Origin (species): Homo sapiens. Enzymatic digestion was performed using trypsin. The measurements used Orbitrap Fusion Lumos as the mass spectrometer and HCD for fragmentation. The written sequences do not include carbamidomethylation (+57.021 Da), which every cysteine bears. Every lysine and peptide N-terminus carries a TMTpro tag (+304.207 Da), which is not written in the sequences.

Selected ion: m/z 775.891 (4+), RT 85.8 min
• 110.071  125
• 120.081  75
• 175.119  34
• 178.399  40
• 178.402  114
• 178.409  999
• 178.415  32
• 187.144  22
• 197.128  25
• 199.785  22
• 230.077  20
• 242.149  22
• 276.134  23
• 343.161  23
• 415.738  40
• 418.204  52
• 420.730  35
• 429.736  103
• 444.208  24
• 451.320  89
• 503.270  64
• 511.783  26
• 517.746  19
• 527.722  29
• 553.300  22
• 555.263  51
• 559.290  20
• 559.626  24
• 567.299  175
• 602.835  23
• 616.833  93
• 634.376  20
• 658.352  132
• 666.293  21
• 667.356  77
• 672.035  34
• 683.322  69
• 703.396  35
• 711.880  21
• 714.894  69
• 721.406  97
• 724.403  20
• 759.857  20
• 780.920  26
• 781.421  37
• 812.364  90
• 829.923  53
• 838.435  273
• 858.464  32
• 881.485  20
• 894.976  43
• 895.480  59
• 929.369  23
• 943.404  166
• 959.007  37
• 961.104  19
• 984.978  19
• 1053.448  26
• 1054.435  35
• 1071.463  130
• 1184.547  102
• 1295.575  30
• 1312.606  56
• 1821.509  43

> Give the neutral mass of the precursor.
3099.535 Da, calculated as (m/z − 1.00728) × 4.

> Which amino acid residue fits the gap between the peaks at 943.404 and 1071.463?
The gap equals 128.059 and corresponds to glutamine (Q), which has a residue mass of 128.059.

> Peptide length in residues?
23 residues.

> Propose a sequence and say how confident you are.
{"EVTSHFQVTLNDIQLQMEQHNER": "confident"}

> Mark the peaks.
110.071 → immonium H
120.081 → immonium F
175.119 → y1
230.077 → ND internal
242.149 → IQ internal
276.134 → FQ internal
343.161 → LND internal
418.204 → y3
420.730 → b5-18(2+)
429.736 → b5(2+)
444.208 → TLND internal
503.270 → b6(2+)
527.722 → y8-17(2+)
555.263 → y4
567.299 → b7(2+)
616.833 → b8(2+)
634.376 → b3
658.352 → b9-18(2+)
666.293 → y5-17
667.356 → b9(2+)
683.322 → y5
703.396 → b4-18
714.894 → b10-18(2+)
721.406 → b4
780.920 → b11(2+)
781.421 → b11(2+) iso1
812.364 → y6
829.923 → b12-17(2+)
838.435 → b12(2+)
858.464 → b5
894.976 → b13(2+)
895.480 → b13(2+) iso1
943.404 → y7
959.007 → b14(2+)
1053.448 → y8-18
1054.435 → y8-17
1071.463 → y8
1184.547 → y9
1295.575 → y10-17
1312.606 → y10

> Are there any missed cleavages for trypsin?
No, none.

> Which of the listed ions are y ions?
y1, y3, y4, y5, y6, y7, y8, y9 and y10.

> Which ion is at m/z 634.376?
At m/z 634.376 the ion is b3, which denotes the first 3 residues (EVT), charge 1+.

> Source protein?
Alpha-taxilin (TXLNA, P40222), residues 272 to 294.